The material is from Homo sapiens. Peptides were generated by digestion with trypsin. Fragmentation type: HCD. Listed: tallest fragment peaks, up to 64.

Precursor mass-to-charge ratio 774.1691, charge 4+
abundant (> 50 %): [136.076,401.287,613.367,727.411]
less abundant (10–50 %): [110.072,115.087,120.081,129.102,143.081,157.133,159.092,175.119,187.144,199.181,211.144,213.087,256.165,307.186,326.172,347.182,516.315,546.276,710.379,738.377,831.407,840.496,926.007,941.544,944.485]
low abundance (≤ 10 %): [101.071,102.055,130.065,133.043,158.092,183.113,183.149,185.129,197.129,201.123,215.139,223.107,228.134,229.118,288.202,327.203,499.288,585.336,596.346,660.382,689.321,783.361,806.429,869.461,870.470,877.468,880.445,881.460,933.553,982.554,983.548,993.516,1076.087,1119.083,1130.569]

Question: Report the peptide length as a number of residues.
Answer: A total of 26 residues.

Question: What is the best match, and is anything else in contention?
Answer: AALAC[+57.0215]SKELWILNRYLSYTLNPDLIR 99%

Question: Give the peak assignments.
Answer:
175.12  y1+
288.20  y2+
401.29  y3+
516.32  y4+
613.37  y5+
307.19  y5++
727.41  y6+
840.50  y7+
941.54  y8+
869.46  y14++
926.01  y15++
982.55  y16++
143.08  b2+
256.17  b3+
327.20  b4+
831.41  b8+
944.49  b9+
1130.57  b10+
158.09  y1-NH3+
499.29  y4-NH3+
596.35  y5-NH3+
710.38  y6-NH3+
1119.08  b19-NH3++
115.09  a2+
157.13  internal-AL-CO
183.11  internal-LS-H2O
185.13  internal-AL
187.14  internal-TL-CO
197.13  internal-TL-H2O
201.12  internal-LS
213.09  internal-PD
215.14  internal-TL
228.13  internal-LN
229.12  internal-DL
326.17  internal-PDL
102.06  immonium E
133.04  immonium C(cam)
136.08  immonium Y
159.09  immonium W